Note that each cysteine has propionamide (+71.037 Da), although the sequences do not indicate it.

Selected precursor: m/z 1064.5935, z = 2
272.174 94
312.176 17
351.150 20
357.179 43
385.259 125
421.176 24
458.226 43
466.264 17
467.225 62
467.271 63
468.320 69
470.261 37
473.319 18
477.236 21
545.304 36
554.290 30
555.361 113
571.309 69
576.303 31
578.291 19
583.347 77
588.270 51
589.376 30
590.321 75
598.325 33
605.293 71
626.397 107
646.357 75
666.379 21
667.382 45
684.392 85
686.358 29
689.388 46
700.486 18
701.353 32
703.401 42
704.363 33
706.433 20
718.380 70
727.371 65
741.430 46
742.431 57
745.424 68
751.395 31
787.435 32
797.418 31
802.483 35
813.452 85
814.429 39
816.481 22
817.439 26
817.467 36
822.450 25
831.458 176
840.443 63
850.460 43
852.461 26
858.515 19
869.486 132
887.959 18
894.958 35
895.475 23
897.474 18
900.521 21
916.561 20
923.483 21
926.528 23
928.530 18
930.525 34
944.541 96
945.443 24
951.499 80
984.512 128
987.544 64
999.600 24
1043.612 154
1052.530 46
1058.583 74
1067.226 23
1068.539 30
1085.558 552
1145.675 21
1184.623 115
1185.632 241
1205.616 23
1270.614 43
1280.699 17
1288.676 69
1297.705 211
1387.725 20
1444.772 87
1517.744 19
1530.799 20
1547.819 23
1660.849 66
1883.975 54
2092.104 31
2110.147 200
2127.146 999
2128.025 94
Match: LLLQDTFLVTDQDAGLLPR
Match confidence: 99%
Other possibilities: none close
Modified residues: none; Formula: C96H158N24O30; Bonds covered: 15 of 18; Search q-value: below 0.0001; Order not fixed by the main ion series: G15-L16, P18-R19
Assignments: y(10) at 1085.558, y(12) at 1297.705, b(7) at 831.458, b(9) at 1043.612, y(8) at 869.486, y(9) at 984.512, y(3) at 385.259, y(11) at 1184.623, y(5) at 555.361, y(6) at 626.397, b(8) at 944.541, y(2) at 272.174, y(13) at 1444.772, b(6) at 684.392, b(7)-H2O at 813.452, y(17)++ at 951.499, b(5) at 583.347, b(4) at 468.320, y(15) at 1660.849, y(17)-H2O at 1883.975, y(7) at 741.430, internal LQD at 357.179, internal LQDT at 458.226, b(7)-NH3 at 814.429, internal LLQD at 470.261, y(16)++ at 894.958, y(10)-NH3 at 1068.539, y(8)-NH3 at 852.461, b(8)-H2O at 926.528, b(6)-H2O at 666.379, internal DTFL at 477.236, b(12) at 1387.725, y(12)-NH3 at 1280.699

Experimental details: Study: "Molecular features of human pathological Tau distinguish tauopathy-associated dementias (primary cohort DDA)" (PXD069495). Sample origin: Homo sapiens. Sample conditions: material: cerebral cortex; clinical group: chronic traumatic encephalopathy; extract: sarkosyl-insoluble fraction. Proteolysis: trypsin. Data were collected on timsTOF Pro.